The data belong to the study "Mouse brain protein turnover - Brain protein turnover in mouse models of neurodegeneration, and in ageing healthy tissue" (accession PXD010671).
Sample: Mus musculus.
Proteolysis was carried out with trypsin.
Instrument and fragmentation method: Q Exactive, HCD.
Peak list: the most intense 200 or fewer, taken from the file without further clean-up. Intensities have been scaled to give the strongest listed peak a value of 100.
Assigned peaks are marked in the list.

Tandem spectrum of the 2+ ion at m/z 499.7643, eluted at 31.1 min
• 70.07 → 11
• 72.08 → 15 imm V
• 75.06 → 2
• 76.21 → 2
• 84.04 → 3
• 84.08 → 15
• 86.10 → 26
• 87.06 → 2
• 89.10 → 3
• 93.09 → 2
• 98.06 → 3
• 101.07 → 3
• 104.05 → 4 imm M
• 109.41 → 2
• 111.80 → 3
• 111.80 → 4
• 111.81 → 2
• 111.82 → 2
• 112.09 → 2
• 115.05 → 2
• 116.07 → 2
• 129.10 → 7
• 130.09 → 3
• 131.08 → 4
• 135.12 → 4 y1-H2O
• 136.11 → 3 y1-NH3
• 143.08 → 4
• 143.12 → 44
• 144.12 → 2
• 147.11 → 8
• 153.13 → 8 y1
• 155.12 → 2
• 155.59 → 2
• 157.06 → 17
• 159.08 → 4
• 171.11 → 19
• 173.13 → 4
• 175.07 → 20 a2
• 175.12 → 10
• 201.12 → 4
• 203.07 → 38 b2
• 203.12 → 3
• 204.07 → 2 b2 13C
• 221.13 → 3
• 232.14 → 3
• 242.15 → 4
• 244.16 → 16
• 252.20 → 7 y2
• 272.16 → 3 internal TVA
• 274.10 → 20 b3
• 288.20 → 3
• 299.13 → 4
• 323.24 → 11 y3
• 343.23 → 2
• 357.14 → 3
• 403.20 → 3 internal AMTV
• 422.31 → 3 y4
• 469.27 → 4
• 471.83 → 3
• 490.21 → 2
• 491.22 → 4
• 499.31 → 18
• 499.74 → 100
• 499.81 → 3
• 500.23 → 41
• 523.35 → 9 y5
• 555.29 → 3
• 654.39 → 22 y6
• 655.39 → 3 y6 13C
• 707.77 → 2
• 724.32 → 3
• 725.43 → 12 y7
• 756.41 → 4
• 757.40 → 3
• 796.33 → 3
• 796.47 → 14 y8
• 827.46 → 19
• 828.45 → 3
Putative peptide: SDAAMTVAVK[+6.0201]
ID confidence: confident, 99%
Mods: a heavy SILAC label on K10 | Chemical formula: C35[13C]6H73N11O15S | Calculated mass: 997.5210 Da | Explained intensity: 29% | Bonds covered: 8 of 9 | Protein: Mast/stem cell growth factor receptor Kit (Kit, P05532) | Position in protein: 617-626 | Neutral mass: 997.514 Da | Order not shown by the fragments: S1-D2